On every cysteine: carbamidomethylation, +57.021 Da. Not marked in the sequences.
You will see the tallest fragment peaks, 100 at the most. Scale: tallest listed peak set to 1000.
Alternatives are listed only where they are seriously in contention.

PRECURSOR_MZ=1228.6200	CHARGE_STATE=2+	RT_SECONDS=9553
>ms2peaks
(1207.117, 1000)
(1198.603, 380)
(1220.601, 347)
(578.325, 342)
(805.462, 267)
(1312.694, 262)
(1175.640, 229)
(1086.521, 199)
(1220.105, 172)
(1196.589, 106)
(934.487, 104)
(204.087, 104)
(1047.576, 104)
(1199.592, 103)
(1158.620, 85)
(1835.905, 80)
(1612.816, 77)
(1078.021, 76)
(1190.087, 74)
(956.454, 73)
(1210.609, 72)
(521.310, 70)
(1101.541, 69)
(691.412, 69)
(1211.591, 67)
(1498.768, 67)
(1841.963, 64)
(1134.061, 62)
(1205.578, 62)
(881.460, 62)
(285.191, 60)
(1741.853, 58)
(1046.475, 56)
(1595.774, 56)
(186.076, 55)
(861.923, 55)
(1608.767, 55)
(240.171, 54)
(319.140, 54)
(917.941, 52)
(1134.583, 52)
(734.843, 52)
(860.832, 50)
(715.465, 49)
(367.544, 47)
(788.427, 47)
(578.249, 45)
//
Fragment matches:
| m/z | ion |
|---|---|
| 521.310 | y4 |
| 578.325 | y5 +G |
| 691.412 | y6 +I |
| 805.462 | y7 +N |
| 934.487 | y8 +E |
| 1047.576 | y9 +L |
| 1175.640 | y10 +Q |
| 1312.694 | y11 +H |
| 1498.768 | y12 +W |
| 1612.816 | y13 +N |
| 1086.521 | y18 2+ |
| 285.191 | b2 +[+43.0058]-KI |
| 788.427 | y7-NH3 |
| 1158.620 | y10-NH3 |
| 1595.774 | y13-NH3 |
| 861.923 | y14-H2O 2+ |
| 956.454 | y16-NH3 2+ |
| 1078.021 | y18-NH3 2+ |
| 1134.061 | y19-H2O 2+ |
| 1220.105 | p-NH3 2+ |
| 319.140 | internal GNF |
| 1220.601 | p-NH3 2+ isotope |
Proposed sequence: [+43.0058]-KINESTQNWHQLENIGNFIK
ID confidence: 99%
Modifications: carbamylation on the N-terminus; Calculated monoisotopic mass: 2455.2244 Da; Error: +0.4 ppm; Intensity explained: 50%; Taxon: Homo sapiens; Precursor neutral mass: 2455.225 Da; Residues whose order the peaks leave open: K1-I2, N3-Q7, N17-K20

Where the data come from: Sample from Homo sapiens. Experimental condition: material: saphenous vein tissue; clinical group: normal saphenous vein; extract: 4 M guanidine hydrochloride extract. Proteins were proteolysed with trypsin. Fragmentation: HCD.